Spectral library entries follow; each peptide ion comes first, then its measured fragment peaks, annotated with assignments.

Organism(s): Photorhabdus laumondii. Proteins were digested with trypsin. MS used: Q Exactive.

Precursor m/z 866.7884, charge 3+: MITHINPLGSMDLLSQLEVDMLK
183.150	4	?
201.124	7	int. LS
216.098	12	int. SQ
217.137	10	a2
219.080	4	int. SM
229.118	4	int. DL
243.134	5	int. LE
245.132	6	b2
247.075	9	int. MD
260.197	10	y2
329.183	5	int. LSQ
334.107	8	int. SMD
355.686	4	b6(2+)
360.159	3	int. MDL
391.128	13	int. GSMD
391.237	11	y3
404.212	8	b7(2+)
443.240	7	?
445.256	100	?
446.757	5	?
458.226	4	int. SQLE
483.238	7	b4
486.298	4	?
489.268	4	b9(2+)
506.265	21	y4
523.775	5	b10-18(2+)
532.782	7	b10(2+)
596.323	14	b5
601.264	11	int. PLGSMD
602.256	4	?
605.334	14	y5
646.814	5	b12-18(2+)
647.312	5	b12-18(2+)+i
655.816	16	b12(2+)
672.319	3	?
710.365	39	b6
712.360	12	b13(2+)
734.376	28	y6
747.422	3	?
772.434	5	?
807.415	4	b7
812.416	4	b15(2+)
847.460	28	y7
849.458	4	?
920.503	23	b8
958.492	9	y8-17
975.518	14	y8
977.523	16	b9
1045.536	4	?
1046.547	12	b10-18
1062.551	69	y9
1066.523	4	?
1118.505	8	?
1120.633	4	?
1175.635	24	y10
1177.625	9	?
1179.593	4	?
1217.577	7	?
1288.723	5	y11
1310.625	35	b12
1403.748	7	y12
1405.733	5	?
1423.706	17	b13
1536.785	5	b14
Match confidence: highly likely

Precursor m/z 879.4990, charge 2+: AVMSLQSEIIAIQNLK
129.103	14	y1-18
141.102	9	?
143.118	56	a2
147.113	20	y1
171.113	81	b2
173.129	13	int. SL-28
185.129	12	int. IA
191.085	8	int. MS-28
201.070	11	int. MS-18
201.124	27	int. SL
219.080	26	int. MS
229.118	21	?
239.176	8	?
242.150	22	int. LQ
254.150	10	?
257.132	20	?
260.197	12	y2
300.172	16	?
302.154	28	b3
314.153	27	int. MSL-18
329.182	17	int. SLQ
330.164	8	int. SEI
332.164	10	int. MSL
342.202	12	?
344.165	9	?
346.145	8	?
353.219	36	?
356.191	11	int. IQN
371.176	55	b4-18
374.241	37	y3
385.190	15	?
389.185	42	b4
403.199	8	?
441.201	8	?
456.263	11	?
458.224	8	int. LQSE
460.223	15	int. MSLQ
474.276	13	?
484.256	29	b5-18
485.272	35	y4-17
502.301	68	y4
514.289	16	?
540.315	11	?
615.384	51	y5
619.859	8	y11-18(2+)
630.329	10	b6
642.348	10	?
686.421	98	y6
755.431	8	?
799.505	79	y7
912.590	52	y8
1028.016	12	?
1041.633	35	y9
1111.642	8	y10-17
1120.073	11	?
1128.665	100	y10
1169.605	9	?
1238.717	11	?
1239.702	32	?
1256.724	61	?
1303.649	9	?
1369.810	19	y12
1456.840	23	y13
1587.881	8	y14
Match confidence: almost certain